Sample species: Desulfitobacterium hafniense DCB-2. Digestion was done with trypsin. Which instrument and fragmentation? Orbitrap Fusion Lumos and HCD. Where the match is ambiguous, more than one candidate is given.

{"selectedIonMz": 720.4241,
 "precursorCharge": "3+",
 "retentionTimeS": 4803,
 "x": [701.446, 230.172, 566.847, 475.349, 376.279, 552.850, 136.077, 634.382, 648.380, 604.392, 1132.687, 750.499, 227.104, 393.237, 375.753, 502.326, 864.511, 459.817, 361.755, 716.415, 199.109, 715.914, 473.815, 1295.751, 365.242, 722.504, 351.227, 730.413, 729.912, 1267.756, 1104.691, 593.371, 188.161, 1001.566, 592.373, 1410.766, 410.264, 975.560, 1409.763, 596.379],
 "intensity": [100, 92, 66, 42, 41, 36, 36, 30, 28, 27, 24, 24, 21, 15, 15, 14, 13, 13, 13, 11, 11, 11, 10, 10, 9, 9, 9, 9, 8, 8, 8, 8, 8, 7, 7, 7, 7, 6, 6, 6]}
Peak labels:
imm. Y 136.077
internal PE-CO 199.109
internal PE 227.104
cleaved tag 230.172
y(4)++ 351.227
a(1) 365.242
b(2)++ 375.753
y(1) 376.279
b(1) 393.237
b(4)++ 473.815
y(2) 475.349
b(5)++ 502.326
b(6)++ 566.847
y(3) 604.392
b(7)++ 648.380
y(4) 701.446
a(2) 722.504
b(8)++ 729.912
b(8)++ M+1 730.413
b(2) 750.499
y(5) 864.511
a(6) 1104.691
b(6) 1132.687
a(7) 1267.756
b(7) 1295.751
y(10) 1409.763
y(10) M+1 1410.766
Leading candidate: (+229.16)-YK(+229.16)PVGEYYPEVK(+229.16)
Assignment confidence: 99%
Mods: a TMT 6/10/11-plex tag on the N-terminus, a TMT 6/10/11-plex tag on K2 and a TMT 6/10/11-plex tag on K12; Chemical formula: C95[13C]12H162N17[15N]3O26; Calculated mass: 2158.2283 Da; Mass error: +10.3 ppm; Matched intensity: 80%; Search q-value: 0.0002; Organism: Desulfitobacterium hafniense; Observed mass: 2158.250 Da; Residues the ladder does not order: P3-V4